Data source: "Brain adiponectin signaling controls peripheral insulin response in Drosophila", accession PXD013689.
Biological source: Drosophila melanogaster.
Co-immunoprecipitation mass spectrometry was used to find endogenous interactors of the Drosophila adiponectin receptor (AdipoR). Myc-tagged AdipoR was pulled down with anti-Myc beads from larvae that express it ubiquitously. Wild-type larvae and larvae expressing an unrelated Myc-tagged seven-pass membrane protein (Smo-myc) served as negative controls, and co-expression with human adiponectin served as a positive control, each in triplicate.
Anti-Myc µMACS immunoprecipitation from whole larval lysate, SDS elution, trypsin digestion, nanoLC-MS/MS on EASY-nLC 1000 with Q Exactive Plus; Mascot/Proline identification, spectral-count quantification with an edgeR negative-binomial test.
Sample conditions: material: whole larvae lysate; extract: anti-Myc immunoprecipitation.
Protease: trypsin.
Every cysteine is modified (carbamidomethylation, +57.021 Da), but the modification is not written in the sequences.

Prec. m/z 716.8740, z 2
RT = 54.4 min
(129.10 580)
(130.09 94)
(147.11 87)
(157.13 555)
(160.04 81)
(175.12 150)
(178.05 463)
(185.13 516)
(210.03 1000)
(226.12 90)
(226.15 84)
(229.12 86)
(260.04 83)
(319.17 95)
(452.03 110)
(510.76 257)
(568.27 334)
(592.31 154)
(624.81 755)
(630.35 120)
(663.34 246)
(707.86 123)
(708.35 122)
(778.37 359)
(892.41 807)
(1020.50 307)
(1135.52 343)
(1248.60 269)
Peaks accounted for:
175.12: y1
319.17: y3
592.31: y6
663.34: y7
778.37: y8
892.41: y9
1020.50: y10
510.76: y10++
1135.52: y11
568.27: y11++
1248.60: y12
624.81: y12++
185.13: b2
157.13: a2
707.86: p-H2O++
708.35: p-NH3++
229.12: internal LD
Call: AILDKNDASSVSGR - high
Mass error: +1.2 ppm | Matched intensity: 66% | Bonds covered: 9 of 13 | Residues whose order the peaks leave open: A1-I2, S9-V11, S12-G13